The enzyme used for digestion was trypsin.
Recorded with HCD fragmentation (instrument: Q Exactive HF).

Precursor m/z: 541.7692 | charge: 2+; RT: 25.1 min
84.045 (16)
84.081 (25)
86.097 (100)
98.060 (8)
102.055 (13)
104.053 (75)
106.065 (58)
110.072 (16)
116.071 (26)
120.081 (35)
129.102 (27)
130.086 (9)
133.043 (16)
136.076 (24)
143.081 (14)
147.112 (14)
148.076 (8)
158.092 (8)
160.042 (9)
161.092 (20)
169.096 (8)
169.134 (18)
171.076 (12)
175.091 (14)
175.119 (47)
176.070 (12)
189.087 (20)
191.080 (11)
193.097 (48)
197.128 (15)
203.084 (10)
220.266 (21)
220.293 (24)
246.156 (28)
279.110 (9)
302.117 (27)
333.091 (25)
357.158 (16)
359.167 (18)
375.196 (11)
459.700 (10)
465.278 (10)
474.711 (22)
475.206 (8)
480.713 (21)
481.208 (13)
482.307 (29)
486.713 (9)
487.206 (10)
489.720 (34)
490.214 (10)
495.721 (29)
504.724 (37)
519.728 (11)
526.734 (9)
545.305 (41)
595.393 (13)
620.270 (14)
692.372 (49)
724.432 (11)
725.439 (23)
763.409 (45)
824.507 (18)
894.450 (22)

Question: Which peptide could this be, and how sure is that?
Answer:
1) STMAFGIEAR [99%]

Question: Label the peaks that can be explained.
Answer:
84.05: immonium E-H2O
86.10: immonium L/I
102.06: immonium E
104.05: immonium M
120.08: immonium F
158.09: y1-NH3
161.09: a2
171.08: b2-H2O
175.12: y1
189.09: b2
246.16: y2
302.12: b3-H2O
375.20: y3
545.31: y5
692.37: y6
763.41: y7
894.45: y8

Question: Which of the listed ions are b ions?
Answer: b2.

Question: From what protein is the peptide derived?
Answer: asparagine synthase (glutamine-hydrolyzing) (PF3D7_0309500, O77330), residues 430 to 439.

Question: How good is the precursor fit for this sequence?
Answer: That is an error of +1.1 ppm, since the calculated m/z is 541.7686.